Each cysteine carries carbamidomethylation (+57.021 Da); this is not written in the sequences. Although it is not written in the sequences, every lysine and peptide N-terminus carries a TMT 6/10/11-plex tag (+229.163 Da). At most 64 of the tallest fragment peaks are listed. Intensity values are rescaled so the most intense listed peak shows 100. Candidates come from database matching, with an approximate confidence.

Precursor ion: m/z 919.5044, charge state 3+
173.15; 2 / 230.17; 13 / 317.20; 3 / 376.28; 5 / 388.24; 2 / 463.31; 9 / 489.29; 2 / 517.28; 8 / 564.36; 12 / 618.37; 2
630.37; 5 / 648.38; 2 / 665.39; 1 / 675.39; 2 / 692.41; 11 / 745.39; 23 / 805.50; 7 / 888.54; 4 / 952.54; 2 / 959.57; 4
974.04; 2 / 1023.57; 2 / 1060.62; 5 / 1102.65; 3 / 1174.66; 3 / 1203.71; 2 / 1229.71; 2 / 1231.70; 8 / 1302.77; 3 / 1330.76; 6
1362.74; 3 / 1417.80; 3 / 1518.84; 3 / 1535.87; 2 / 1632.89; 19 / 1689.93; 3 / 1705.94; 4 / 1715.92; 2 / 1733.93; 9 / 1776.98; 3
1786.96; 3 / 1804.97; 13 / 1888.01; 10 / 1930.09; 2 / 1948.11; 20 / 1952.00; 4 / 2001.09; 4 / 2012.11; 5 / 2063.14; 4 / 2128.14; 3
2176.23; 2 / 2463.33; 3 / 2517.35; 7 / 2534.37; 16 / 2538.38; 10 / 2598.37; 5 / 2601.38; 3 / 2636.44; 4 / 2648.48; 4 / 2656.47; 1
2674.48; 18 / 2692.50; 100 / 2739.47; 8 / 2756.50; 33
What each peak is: y1 +K at 376.28; y2 +S at 463.31; y3 +T at 564.36; y4 +Q at 692.41; y5 +I at 805.50; y6 +M(ox) at 952.54; y7 +A at 1023.57; y14 at 2012.11; b1 +S at 317.20; b2 +A at 388.24; b3 +E at 517.28; b4 +L at 630.37; b5 +N(deam) at 745.39; b6 +K at 1102.65; b7 +E at 1231.70; b8 +V at 1330.76; b9 +S at 1417.80; b10 +T at 1518.84; b11 +N at 1632.89; b12 +T at 1733.93; b13 +A at 1804.97; b14 +M(ox) at 1952.00; y4-NH3 at 675.39; y6-CH4SO at 888.54; y7-CH4SO at 959.57; y8-CH4SO at 1060.62; y9-CH4SO at 1174.66; y11-CH4SO at 1362.74; y14-CH4SO at 1948.11; y15-CH4SO at 2063.14; y16-CH4SO at 2176.23; b12-H2O at 1715.92; b13-H2O at 1786.96; b14-CH4SO at 1888.01; b15-CH4SO at 2001.09; a3 at 489.29; a7 at 1203.71; a8 at 1302.77; a12 at 1705.94; a13 at 1776.98; p at 2756.50; tag ion at 230.17
Putative peptide: SAELN(deam)KEVSTNTAM(ox)IQTSK, very high
PTMs: deamidation on N5 and oxidation on M14; Calculated monoisotopic mass: 2755.4882 Da; Precursor mass error: +1.1 ppm; Explained intensity: 59%; Bond coverage: 18 of 18; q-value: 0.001; Protein match: Keratin, type I cytoskeletal 13 (KRT13, P13646); Residues: 300-318; Residues the ladder does not order: none

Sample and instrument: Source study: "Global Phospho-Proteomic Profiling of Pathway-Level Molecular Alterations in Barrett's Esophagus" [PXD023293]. Organism of origin: Homo sapiens. Sample details: material: esophageal biopsy; multiplexed: Barrett's esophagus, paired adjacent normal and non-Barrett's control biopsies. The protein sample was treated with trypsin for digestion. The instrument in this experiment was Q Exactive HF-X. Fragments with a clear isotope pattern were recalculated as singly charged ions.